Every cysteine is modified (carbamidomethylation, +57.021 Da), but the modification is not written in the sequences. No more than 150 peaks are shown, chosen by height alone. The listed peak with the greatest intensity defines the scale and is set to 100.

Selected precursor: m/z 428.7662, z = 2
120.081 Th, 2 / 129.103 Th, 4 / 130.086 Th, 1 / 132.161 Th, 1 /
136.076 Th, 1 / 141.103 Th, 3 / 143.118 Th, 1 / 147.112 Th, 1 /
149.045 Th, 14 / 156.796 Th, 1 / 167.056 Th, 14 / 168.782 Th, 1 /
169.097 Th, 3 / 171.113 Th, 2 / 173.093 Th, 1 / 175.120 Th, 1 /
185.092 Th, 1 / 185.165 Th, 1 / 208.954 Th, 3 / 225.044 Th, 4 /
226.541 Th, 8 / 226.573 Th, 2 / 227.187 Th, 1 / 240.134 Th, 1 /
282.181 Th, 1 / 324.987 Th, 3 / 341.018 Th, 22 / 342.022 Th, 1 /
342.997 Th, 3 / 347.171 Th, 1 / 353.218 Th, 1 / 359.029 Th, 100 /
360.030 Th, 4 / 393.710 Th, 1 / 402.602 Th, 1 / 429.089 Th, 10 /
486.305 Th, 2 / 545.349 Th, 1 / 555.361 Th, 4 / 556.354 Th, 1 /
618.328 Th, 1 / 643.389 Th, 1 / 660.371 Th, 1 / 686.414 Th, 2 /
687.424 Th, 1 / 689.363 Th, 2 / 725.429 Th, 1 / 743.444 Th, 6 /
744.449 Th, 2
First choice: IGSLTPLR [90%]
Modified residues: none
Share of listed intensity explained: 7%
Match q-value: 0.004
Precursor neutral mass: 855.518 Da
What each peak is:
* 175.120 = y1 +R
* 486.305 = y4 +TPL
* 743.444 = y7 +GSL
* 171.113 = b2 +IG
* 725.429 = y7-H2O
* 240.134 = b3-H2O
* 353.218 = b4-H2O
* 143.118 = a2
* 744.449 = y7 isotope

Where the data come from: Taxon: Fomitopsis pinicola. Proteolysis was carried out with trypsin. Spectrometer: Orbitrap Exploris 480.